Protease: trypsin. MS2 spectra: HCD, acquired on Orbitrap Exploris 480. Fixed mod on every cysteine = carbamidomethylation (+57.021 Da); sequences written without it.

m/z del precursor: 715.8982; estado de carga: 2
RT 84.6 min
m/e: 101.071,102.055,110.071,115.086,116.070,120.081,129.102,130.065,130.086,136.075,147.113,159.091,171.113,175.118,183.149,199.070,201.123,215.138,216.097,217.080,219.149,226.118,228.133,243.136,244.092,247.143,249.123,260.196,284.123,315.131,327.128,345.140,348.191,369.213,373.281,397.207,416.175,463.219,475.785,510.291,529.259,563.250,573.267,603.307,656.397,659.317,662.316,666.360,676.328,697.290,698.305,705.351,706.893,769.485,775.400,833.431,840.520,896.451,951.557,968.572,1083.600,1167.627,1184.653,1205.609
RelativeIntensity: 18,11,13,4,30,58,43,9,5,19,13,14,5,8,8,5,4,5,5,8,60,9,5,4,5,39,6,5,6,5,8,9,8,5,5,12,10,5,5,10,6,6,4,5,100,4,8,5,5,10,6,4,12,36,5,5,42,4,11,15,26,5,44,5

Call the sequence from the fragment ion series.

The precursor has m/z 715.8982 and charge 2+, which gives a neutral mass of 1429.782 Da.

The y ions, taken from the C-terminus, build up from water plus a proton (19.018):
y1 147.113: +128.095 = K
y2 260.196: +113.083 = L/I
y3 373.281: +113.085 = L/I
y(n) 656.397: +283.116 = tentatively P + W, order unknown
y(n) 769.485: +113.088 = L/I
y(n) 840.520: +71.035 = A
y(n) 968.572: +128.052 = Q
y(n) 1083.600: +115.028 = D
y(n) 1184.653: +101.053 = T
Difference between MH+ and the last y ion: 246.14 = tentatively F + V, order unknown

The b ladder begins at 1.007 (a proton) and is read from the N-terminus:
b2 247.143: +246.136 = tentatively F + V, order unknown
b3 348.191: +101.048 = T
b4 463.219: +115.028 = D
b6 662.316: +199.097 = tentatively A + Q, order unknown
b7 775.400: +113.084 = L/I

That gives <246.136>TDQAL<283.116>LLK; these steps do not settle the rest. Each L may be isoleucine.

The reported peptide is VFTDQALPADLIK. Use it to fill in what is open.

246.136 Da is VF, whose residues add up to 246.137.
283.116 Da is PAD, whose residues add up to 283.117.
The peptide's calculated mass is 1429.782 Da.

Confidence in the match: confident
Explained peaks:
101.071	imm Q
120.081	imm F
129.102	y1-H2O
130.086	y1-NH3
147.113	y1
199.070	internal-TD-H2O
216.097	internal-DQ-CO
217.080	internal-TD
219.149	a2
244.092	internal-DQ
247.143	b2
249.123	internal-FT
260.196	y2
284.123	internal-PAD
315.131	internal-DQA
327.128	internal-TDQ-H2O
345.140	internal-TDQ
348.191	b3
373.281	y3
397.207	internal-LPAD
416.175	internal-TDQA
463.219	b4
475.785	y9-H2O^2
510.291	internal-PADLI
573.267	b5-H2O
656.397	y6
662.316	b6
666.360	y12^2
706.893	precursor-H2O^2
769.485	y7
775.400	b7
840.520	y8
951.557	y9-NH3
968.572	y9
1083.600	y10
1167.627	y11-NH3
1184.653	y11